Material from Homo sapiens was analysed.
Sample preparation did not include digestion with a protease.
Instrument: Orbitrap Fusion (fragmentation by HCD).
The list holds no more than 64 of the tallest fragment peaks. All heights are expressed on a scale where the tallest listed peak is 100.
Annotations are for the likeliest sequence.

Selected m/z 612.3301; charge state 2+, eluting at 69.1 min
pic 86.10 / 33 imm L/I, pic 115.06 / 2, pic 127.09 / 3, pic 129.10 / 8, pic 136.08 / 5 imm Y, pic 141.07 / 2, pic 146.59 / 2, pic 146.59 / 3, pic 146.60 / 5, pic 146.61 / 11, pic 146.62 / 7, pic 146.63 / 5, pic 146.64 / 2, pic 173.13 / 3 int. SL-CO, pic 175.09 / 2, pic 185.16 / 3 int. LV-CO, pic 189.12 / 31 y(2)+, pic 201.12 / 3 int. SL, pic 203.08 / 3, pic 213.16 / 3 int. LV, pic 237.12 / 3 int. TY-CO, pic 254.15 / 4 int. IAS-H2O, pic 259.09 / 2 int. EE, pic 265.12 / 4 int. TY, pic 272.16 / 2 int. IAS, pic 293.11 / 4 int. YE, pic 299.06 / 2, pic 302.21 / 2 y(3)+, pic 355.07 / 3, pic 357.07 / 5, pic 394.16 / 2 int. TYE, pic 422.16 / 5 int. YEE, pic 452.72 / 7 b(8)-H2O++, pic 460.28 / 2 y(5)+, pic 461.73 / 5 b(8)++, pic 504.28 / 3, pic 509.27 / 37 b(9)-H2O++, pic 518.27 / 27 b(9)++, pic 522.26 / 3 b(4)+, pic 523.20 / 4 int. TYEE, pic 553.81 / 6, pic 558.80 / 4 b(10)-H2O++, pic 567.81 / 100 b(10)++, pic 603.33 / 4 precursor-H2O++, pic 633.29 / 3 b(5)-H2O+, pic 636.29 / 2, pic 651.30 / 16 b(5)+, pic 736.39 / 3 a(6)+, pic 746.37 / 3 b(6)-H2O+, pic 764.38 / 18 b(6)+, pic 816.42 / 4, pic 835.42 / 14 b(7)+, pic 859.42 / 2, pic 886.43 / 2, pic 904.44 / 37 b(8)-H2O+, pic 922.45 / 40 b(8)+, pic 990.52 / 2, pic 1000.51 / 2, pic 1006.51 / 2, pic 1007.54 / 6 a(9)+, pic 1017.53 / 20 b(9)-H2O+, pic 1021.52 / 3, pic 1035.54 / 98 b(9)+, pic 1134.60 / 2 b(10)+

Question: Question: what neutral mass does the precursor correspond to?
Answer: 1222.646 Da, i.e. (m/z − 1.00728) × 2.

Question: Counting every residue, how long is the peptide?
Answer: It has 11 residues.

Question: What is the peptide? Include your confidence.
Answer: KTYEEIASLVA 0.99